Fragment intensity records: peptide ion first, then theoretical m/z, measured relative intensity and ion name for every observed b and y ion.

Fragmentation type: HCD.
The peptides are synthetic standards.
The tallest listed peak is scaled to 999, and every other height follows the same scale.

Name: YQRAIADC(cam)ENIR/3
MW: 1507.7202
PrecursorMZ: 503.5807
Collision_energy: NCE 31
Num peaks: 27
175.119 327 y1
224.619 88 b3 2+
260.137 216 b4 2+
288.203 164 y2
292.129 74 b2
316.679 66 b5 2+
346.163 177 y5 2+
402.246 731 y3
403.677 52 y6 2+
409.711 120 b7 2+
439.195 12 y7 2+
448.230 213 b3
489.727 15 b8 2+
519.267 611 b4
531.289 896 y4
609.306 478 y10 2+
632.352 567 b5
673.336 581 y11 2+
691.319 999 y5
703.389 375 b6
806.346 898 y6
818.416 571 b7
877.383 594 y7
978.446 47 b8
990.467 12 y8
1061.504 18 y9
1107.489 14 b9

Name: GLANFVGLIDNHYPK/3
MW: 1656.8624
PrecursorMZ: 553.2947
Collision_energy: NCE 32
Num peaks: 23
147.113 209 y1
171.113 999 b2
242.150 228 b3
244.166 567 y2
356.193 38 b4
407.229 207 y3
443.725 140 y7 2+
500.267 101 y8 2+
503.261 45 b5
528.777 642 y9 2+
544.288 127 y4
578.311 560 y10 2+
602.330 59 b6
651.846 349 y11 2+
658.331 164 y5
708.867 235 y12 2+
744.386 462 y13 2+
773.358 375 y6
886.442 358 y7
999.526 118 y8
1000.546 58 b10
1056.547 796 y9
1155.616 194 y10

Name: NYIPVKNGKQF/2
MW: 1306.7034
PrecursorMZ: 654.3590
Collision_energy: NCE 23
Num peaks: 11
278.114 366 b2
294.145 52 y2
391.198 361 b3
459.264 109 y8 2+
515.806 122 y9 2+
571.819 49 b10 2+
593.304 21 y5
721.399 29 y6
917.520 999 y8
1014.573 93 b9
1030.604 67 y9

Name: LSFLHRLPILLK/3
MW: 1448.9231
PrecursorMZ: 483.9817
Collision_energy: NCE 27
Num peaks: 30
147.113 77 y1
187.144 2 y3 2+
201.123 96 b2
260.197 65 y2
292.213 8 y5 2+
348.192 13 b3
373.281 30 y3
377.722 26 b6 2+
426.805 25 y7 2+
434.264 38 b7 2+
461.276 3 b4
482.790 34 b8 2+
486.365 2 y4
495.335 142 y8 2+
539.332 119 b9 2+
551.877 211 y9 2+
583.418 51 y5
595.874 135 b10 2+
598.335 7 b5
625.411 554 y10 2+
652.416 37 b11 2+
668.927 999 y11 2+
696.502 14 y6
754.436 19 b6
852.603 9 y7
867.520 10 b7
964.573 11 b8
989.662 11 y8
1077.657 29 b9
1190.741 22 b10

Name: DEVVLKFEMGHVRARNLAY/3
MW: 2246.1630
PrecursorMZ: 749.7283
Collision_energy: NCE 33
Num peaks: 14
182.081 160 y1
245.077 999 b2
253.118 18 y2
344.145 688 b3
443.214 175 b4
578.820 21 y10 2+
644.341 177 y11 2+
707.383 24 y6
708.862 176 y12 2+
782.396 679 y13 2+
846.444 729 y14 2+
902.986 782 y15 2+
952.520 405 y16 2+
1002.054 78 y17 2+

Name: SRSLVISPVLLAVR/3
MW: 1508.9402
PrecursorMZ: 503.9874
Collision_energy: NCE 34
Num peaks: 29
175.119 149 y1
222.632 3 b4 2+
229.658 11 y4 2+
244.140 15 b2
272.166 17 b5 2+
274.187 79 y2
286.200 9 y5 2+
328.708 12 b6 2+
331.172 19 b3
345.224 354 y3
372.224 84 b7 2+
384.261 365 y7 2+
420.751 91 b8 2+
427.777 50 y8 2+
444.257 139 b4
458.309 607 y4
470.285 18 b9 2+
526.827 7 b10 2+
543.325 654 b5
571.393 999 y5
656.409 386 b6
670.461 294 y6
743.441 413 b7
767.514 560 y7
840.494 4 b8
854.546 172 y8
939.562 136 b9
967.630 17 y9
1052.646 34 b10

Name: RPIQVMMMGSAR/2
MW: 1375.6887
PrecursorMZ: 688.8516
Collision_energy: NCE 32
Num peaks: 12
175.119 918 y1
594.372 143 b5
725.413 183 b6
783.331 206 y7
856.453 303 b7
882.399 117 y8
987.494 147 b8
1010.458 154 y9
1044.515 202 b9
1131.547 205 b10
1202.584 315 b11
1220.595 999 y11

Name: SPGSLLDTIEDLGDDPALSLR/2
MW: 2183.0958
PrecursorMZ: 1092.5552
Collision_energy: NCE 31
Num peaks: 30
175.119 72 y1
185.092 51 b2
242.114 92 b3
288.203 40 y2
329.146 142 b4
375.235 179 y3
442.230 212 b5
488.319 42 y4
555.314 167 b6
559.356 13 y5
656.409 999 y6
670.341 192 b7
771.436 219 y7
884.472 77 b9
886.463 60 y8
943.484 301 y9
1000.513 11 y19 2+
1013.515 39 b10
1049.039 31 y20 2+
1056.568 184 y10
1128.542 61 b11
1171.595 194 y11
1241.626 23 b12
1300.638 345 y12
1413.722 158 y13
1514.770 166 y14
1528.701 40 b15
1629.797 215 y15
1742.881 86 y16
1855.965 16 y17

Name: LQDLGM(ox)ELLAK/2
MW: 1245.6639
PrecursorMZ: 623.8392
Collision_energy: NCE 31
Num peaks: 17
147.113 132 y1
218.150 177 y2
242.150 510 b2
331.234 164 y3
357.177 453 b3
444.318 103 y4
445.754 15 y8 2+
470.261 18 b4
567.297 83 y10 2+
573.361 70 y5
720.396 74 y6
777.417 432 y7
803.360 16 b7
890.502 219 y8
916.444 15 b8
1005.529 999 y9
1133.587 22 y10